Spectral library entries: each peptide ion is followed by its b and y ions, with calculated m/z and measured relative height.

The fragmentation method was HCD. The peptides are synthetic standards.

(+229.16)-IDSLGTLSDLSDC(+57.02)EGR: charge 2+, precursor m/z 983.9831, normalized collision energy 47
```text
'175.119' '0.38' y1+
'232.140' '0.54' y2+
'343.254' '0.29' b1+
'361.183' '0.08' y3+
'458.281' '1.00' b2+
'521.214' '0.60' y4+
'545.313' '0.45' b3+
'636.241' '0.05' y5+
'658.397' '0.15' b4+
'715.419' '0.21' b5+
'723.273' '0.03' y6+
'816.466' '0.11' b6+
'836.357' '0.20' y7+
'929.551' '0.01' b7+
'951.384' '0.02' y8+
'1038.416' '0.02' y9+
'1131.609' '0.04' b9+
'1151.500' '0.01' y10+
```

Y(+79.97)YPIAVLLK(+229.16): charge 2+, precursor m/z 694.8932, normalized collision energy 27
```text
'376.276' '0.54' y1+
'407.100' '0.25' b2+
'489.360' '0.51' y2+
'491.847' '1.00' y7++
'504.153' '0.14' b3+
'602.444' '0.77' y3+
'617.237' '0.21' b4+
'688.274' '0.23' b5+
'701.512' '0.49' y4+
'772.549' '0.85' y5+
'787.343' '0.16' b6+
'885.633' '0.05' y6+
'900.427' '0.13' b7+
'982.686' '0.13' y7+
```

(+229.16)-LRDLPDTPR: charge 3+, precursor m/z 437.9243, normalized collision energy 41
```text
'175.119' '0.57' y1+
'250.181' '0.28' b2++
'272.172' '0.26' y2+
'293.153' '0.09' y5++
'307.695' '1.00' b3++
'343.254' '0.18' b1+
'364.237' '0.18' b4++
'373.219' '0.63' y3+
'412.763' '0.09' b5++
'470.277' '0.66' b6++
'485.259' '0.01' y8++
'488.246' '0.23' y4+
'499.355' '0.02' b2+
'520.801' '0.03' b7++
'569.327' '0.02' b8++
'585.299' '0.32' y5+
'614.382' '0.05' b3+
'698.383' '0.08' y6+
'727.466' '0.02' b4+
'813.410' '0.03' y7+
'939.546' '0.03' b6+
```

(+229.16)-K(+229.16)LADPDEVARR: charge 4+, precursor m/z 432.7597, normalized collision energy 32
```text
'175.119' '0.09' y1+
'251.166' '0.10' y4++
'294.218' '0.02' b1++
'315.688' '0.34' y5++
'350.760' '0.03' b2++
'386.278' '0.05' b3++
'402.257' '0.04' y3+
'421.728' '0.78' y7++
'443.792' '1.00' b4++
'501.326' '0.02' y4+
'514.760' '0.01' y9++
'518.640' '0.03' b10+++
'549.832' '0.32' b6++
'571.302' '0.02' y10++
'614.353' '0.12' b7++
'630.368' '0.02' y5+
'663.887' '0.01' b8++
'699.406' '0.01' b9++
'745.395' '0.02' y6+
'842.448' '0.01' y7+
'886.576' '0.01' b4+
```

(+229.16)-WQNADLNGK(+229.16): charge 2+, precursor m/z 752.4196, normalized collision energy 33
```text
'376.276' '0.36' y1+
'416.250' '1.00' b1+
'433.297' '0.60' y2+
'544.308' '0.53' b2+
'547.340' '0.50' y3+
'658.351' '0.33' b3+
'660.424' '1.00' y4+
'729.388' '0.23' b4+
'775.451' '0.32' y5+
'844.415' '0.84' b5+
'846.488' '0.19' y6+
'957.499' '0.14' b6+
'960.531' '0.26' y7+
'1071.542' '0.27' b7+
'1088.590' '0.20' y8+
'1128.564' '0.04' b8+
```